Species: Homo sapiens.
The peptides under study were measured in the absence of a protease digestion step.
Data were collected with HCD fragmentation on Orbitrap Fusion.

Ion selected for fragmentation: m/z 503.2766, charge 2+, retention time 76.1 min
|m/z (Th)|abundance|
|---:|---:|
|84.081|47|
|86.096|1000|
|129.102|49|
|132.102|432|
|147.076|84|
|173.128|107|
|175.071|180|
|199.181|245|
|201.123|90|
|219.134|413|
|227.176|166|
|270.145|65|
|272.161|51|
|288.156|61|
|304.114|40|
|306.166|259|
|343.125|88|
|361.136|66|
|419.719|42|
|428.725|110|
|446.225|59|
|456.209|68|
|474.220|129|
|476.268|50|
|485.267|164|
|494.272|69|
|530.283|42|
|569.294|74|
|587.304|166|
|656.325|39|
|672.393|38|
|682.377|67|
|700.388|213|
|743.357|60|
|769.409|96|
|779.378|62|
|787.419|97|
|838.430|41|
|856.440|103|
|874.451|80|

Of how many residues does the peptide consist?
10 amino acid residues.

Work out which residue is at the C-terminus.
L/I, leucine or isoleucine.

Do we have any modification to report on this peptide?
No, nothing to report.

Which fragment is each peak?
86.10 → Imm-L/I
132.10 → y1
147.08 → internal-SS-CO
175.07 → internal-SS
199.18 → a2
201.12 → y2-H2O
219.13 → y2
227.18 → b2
272.16 → internal-TGI
288.16 → y3-H2O
304.11 → internal-SDT
306.17 → y3
361.14 → internal-SDTG
476.27 → y5
494.27 → precursor-H2O(2+)
530.28 → b5
569.29 → b6-H2O
587.30 → b6
672.39 → a7
682.38 → b7-H2O
700.39 → b7
769.41 → b8-H2O
779.38 → y8
787.42 → b8
856.44 → b9-H2O
874.45 → b9

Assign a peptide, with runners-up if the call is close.
  ILSDTGISSL (0.99)

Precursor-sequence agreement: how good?
Theoretical m/z 503.2768; mass error -0.3 ppm.

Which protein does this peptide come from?
Tubulin-specific chaperone E (TBCE, Q15813), residues 283 to 292.